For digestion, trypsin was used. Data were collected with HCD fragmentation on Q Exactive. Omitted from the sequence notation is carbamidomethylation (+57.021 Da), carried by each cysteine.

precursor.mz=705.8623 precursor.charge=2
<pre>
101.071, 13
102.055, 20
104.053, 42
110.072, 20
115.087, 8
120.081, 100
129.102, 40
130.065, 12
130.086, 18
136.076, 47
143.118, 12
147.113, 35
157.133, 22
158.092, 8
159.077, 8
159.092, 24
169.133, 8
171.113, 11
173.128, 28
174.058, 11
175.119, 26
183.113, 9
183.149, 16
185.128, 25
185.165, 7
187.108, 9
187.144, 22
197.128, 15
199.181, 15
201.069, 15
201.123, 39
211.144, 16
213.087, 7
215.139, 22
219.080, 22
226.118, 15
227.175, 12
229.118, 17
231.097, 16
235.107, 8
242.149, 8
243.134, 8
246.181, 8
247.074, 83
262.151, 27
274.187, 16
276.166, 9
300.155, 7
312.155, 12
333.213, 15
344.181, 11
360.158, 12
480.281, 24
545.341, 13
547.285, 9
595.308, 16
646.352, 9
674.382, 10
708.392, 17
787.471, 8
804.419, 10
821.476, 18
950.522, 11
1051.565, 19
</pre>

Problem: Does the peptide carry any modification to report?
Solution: No, there is none to report.

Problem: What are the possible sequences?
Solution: MDITELLDFSVK - 99%

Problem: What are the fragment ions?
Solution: imm(F) 120.081 | b2 247.074 | imm(M) 104.053 | y1-H2O 129.102 | y1 147.113 | y4 480.281 | a2 219.080 | imm(E) 102.055 | y9 1051.565 | y1-NH3 130.086 | y7 821.476 | y6 708.392 | y5 595.308 | y3 333.213 | b3 360.158 | y8 950.522 | int(ITE) 344.181 | y2 246.181

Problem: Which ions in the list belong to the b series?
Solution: b2 and b3.